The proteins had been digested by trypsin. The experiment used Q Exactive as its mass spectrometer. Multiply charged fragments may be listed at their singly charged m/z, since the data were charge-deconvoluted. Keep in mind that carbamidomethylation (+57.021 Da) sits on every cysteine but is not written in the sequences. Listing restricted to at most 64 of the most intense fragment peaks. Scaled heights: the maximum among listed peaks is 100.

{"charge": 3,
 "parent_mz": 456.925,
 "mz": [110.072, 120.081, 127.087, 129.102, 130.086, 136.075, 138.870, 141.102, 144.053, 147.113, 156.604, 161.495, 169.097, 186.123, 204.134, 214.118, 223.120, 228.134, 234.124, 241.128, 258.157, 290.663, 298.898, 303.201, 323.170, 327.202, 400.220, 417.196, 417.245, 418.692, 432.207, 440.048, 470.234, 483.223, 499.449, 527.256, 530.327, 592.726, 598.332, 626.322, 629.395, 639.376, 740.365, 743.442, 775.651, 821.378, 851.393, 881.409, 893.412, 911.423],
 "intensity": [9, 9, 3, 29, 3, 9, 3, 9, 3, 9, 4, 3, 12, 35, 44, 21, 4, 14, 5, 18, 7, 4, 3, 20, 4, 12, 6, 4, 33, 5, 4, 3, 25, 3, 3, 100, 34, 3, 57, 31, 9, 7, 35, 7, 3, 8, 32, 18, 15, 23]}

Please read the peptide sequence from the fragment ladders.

A neutral mass of 1367.753 Da follows from the precursor at m/z 456.925 with charge 3+.

We read the y series from the C-terminus, starting from water plus a proton (19.018):
y1 147.113: +128.095 = K
y2 204.134: +57.021 = G
y3 303.201: +99.067 = V
y4 417.245: +114.044 = N
y5 530.327: +113.082 = L/I
y6 629.395: +99.068 = V
y7 743.442: +114.047 = N
Taking the last y ion from MH+ leaves 625.32 = a stretch that the mass alone does not identify

b series, read from the N-terminus, starting from a proton (1.007):
b2 258.157: +257.150 = a gap (could be E + K, or R + T, in either order)
b4 470.234: +212.077 = a gap (could be D + P, in either order)
b5 527.256: +57.022 = G
b6 626.322: +99.066 = V
b7 740.365: +114.043 = N

Putting the steps together: (257.150 Da)(212.077 Da)GVNVLNVGK. This is not a full sequence. Each L may be isoleucine.

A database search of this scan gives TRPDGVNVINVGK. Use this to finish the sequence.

Gap 257.150 -> TR (257.149)
Gap 212.077 -> PD (212.080)
Whole peptide: calculated 1367.752 Da, measured 1367.753.

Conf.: 99%
Marked peaks:
mz,ion
527.26,b5
598.33,a6
204.13,y2
740.37,b7
186.12,y2-18
530.33,y5
417.25,y4
626.32,b6
129.10,y1-18
470.23,b4
214.12,int(VN)
303.20,y3
241.13,b2-17
228.13,int(IN)
327.20,int(NVI)
629.40,y6
147.11,y1
258.16,b2
743.44,y7
400.22,y4-17
130.09,y1-17